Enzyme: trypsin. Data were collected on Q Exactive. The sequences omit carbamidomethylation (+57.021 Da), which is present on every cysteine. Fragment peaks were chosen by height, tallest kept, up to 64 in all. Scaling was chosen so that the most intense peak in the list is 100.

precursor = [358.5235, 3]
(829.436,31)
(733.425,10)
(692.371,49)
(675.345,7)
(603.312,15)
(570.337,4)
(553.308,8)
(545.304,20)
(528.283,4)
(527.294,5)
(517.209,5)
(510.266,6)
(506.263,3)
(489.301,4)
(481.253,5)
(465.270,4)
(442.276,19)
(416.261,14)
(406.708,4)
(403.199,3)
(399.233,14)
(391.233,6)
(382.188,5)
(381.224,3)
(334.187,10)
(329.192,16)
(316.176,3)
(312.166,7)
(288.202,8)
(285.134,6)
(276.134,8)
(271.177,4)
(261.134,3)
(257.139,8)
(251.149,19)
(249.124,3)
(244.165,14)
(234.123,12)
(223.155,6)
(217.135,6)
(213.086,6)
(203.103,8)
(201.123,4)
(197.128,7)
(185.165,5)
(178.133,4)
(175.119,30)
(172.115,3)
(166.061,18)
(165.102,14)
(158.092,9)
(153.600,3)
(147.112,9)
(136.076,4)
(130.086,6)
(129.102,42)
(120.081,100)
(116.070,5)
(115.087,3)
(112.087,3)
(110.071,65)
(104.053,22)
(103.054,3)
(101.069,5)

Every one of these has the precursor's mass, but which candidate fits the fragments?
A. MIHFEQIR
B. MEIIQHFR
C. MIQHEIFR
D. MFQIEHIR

A, MIHFEQIR.

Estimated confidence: very strong
Peaks accounted for: 101.069 Imm-Q | 104.053 Imm-M | 110.071 Imm-H | 112.087 Imm-R-NH3 | 120.081 Imm-F | 158.092 y1-NH3 | 175.119 y1 | 217.135 a2 | 223.155 internal-IH-CO | 251.149 internal-IH | 257.139 internal-HF-CO | 271.177 y2-NH3 | 285.134 internal-HF | 288.202 y2 | 382.188 b3 | 399.233 y3-NH3 | 406.708 y6-NH3++ | 416.261 y3 | 527.294 y4-H2O | 545.304 y4 | 675.345 y5-NH3 | 692.371 y5 | 829.436 y6